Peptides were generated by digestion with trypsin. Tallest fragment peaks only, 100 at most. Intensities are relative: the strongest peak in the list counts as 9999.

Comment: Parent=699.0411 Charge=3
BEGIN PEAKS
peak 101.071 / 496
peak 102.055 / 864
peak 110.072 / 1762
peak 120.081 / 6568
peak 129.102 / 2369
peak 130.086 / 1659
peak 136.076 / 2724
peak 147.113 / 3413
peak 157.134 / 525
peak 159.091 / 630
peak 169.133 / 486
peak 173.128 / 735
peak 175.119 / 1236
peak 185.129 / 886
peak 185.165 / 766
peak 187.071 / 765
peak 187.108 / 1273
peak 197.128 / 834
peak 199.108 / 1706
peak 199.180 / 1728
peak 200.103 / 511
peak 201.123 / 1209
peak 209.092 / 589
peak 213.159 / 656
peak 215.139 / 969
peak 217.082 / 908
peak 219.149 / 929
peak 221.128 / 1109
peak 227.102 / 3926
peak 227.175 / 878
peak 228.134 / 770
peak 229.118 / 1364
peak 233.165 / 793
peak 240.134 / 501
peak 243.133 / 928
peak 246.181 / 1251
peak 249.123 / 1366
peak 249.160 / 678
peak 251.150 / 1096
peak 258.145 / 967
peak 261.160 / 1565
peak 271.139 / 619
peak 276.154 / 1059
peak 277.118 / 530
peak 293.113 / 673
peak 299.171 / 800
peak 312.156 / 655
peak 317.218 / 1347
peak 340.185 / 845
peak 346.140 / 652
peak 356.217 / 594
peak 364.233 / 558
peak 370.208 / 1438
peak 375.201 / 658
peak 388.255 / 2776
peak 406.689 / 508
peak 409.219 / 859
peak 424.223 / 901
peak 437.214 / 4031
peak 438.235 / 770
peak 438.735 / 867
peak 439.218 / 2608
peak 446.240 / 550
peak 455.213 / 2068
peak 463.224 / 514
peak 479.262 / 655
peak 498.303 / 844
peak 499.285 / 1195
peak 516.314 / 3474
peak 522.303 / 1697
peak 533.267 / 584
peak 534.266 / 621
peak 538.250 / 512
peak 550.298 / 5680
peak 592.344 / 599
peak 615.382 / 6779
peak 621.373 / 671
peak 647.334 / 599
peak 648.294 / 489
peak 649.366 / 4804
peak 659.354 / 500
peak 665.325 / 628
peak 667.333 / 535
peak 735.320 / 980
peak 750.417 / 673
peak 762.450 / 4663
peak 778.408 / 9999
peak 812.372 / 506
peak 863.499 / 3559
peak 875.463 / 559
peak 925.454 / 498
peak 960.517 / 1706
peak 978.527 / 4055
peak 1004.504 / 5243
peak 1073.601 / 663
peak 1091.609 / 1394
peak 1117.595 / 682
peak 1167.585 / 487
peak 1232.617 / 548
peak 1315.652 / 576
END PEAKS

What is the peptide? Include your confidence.
GEIHIVEPELDTFVQAAVK, probability 99%

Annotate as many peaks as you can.
b7 at 778.41, y6 at 615.38, Imm-F at 120.08, b5 at 550.30, b9 at 1004.50, b6 at 649.37, y7 at 762.45, y9 at 978.53, b4 at 437.21, int EP at 227.10, y8 at 863.50, y5 at 516.31, y1 at 147.11, y4 at 388.26, y1-H2O at 129.10, int VEPE at 455.21, Imm-H at 110.07, int EP-CO at 199.11, y9-H2O at 960.52, a5 at 522.30, y1-NH3 at 130.09, int VQAA at 370.21, y10 at 1091.61, int TF at 249.12, int VE at 229.12, y3 at 317.22, y2 at 246.18, int VE-CO at 201.12, y5-NH3 at 499.29, int TF-CO at 221.13, int IH at 251.15, int EI-CO at 215.14, int EI at 243.13, int DT at 217.08, Imm-E at 102.06, a4 at 409.22, int PEL at 340.19, int VQA at 299.17, int VQ at 228.13, b8^2 at 438.24, int IV-CO at 185.17, b2 at 187.07, b10 at 1117.60, a7 at 750.42, a6 at 621.37, y10-H2O at 1073.60, int FVQ at 375.20, int IV at 213.16, int HIVE at 479.26, int QAA at 271.14, int EP-H2O at 209.09, b12-H2O at 1315.65, b8 at 875.46, int IHI at 364.23, int FVQA at 446.24, b11 at 1232.62, b12^2 at 667.33, int QA at 200.10, y12^2 at 659.35, Imm-Q at 101.07

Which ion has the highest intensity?
The peak at m/z 778.408 is assigned to b7, which represents the first 7 residues (GEIHIVE), charge 1+.

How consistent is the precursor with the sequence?
Referenced to the computed m/z of 699.0405, the error is +0.8 ppm.

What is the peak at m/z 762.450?
m/z 762.450 is identified as y7, representing the last 7 residues (FVQAAVK), charge 1+.

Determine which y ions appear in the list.
y1, y2, y3, y4, y5, y6, y7, y8, y9, y10 and y12.